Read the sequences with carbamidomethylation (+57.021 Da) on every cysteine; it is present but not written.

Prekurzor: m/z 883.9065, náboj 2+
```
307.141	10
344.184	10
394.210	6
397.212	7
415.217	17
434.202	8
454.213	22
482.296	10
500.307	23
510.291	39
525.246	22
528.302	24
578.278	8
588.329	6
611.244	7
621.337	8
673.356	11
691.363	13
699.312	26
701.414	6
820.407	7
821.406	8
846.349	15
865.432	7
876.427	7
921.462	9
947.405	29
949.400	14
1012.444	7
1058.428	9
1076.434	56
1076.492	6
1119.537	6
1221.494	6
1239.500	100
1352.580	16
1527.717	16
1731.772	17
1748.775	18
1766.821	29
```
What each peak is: 307.141 y2+, 344.184 int(LET), 397.212 b4-H2O+, 415.217 b4+, 454.213 y3+, 500.307 a5+, 510.291 b5-H2O+, 525.246 y4+, 528.302 b5+, 611.244 y10-H2O++, 673.356 b6-H2O+, 691.363 b6+, 699.312 y6+, 820.407 b7+, 846.349 y7+, 921.462 b8+, 947.405 y8+, 1012.444 y9-CH4SO+, 1058.428 y9-H2O+, 1076.434 y9+, 1221.494 y10-H2O+, 1239.500 y10+, 1352.580 y11+
Likeliest peptide: ALETLYETM(ox)SSAFCK
ID confidence: confident, 99%
Mods: oxidation on M9
Monoisotopic mass: 1765.7903 Da
From protein: VWFA domain-containing protein (A0A8C9XHF1)
Protein positions: 1159-1173
Measured neutral mass: 1765.798 Da
Residues whose order the peaks leave open: A1-T4, C14-K15

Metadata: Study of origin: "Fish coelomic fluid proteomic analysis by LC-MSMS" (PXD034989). Digestion of the proteins employed trypsin. Instrument | timsTOF Pro.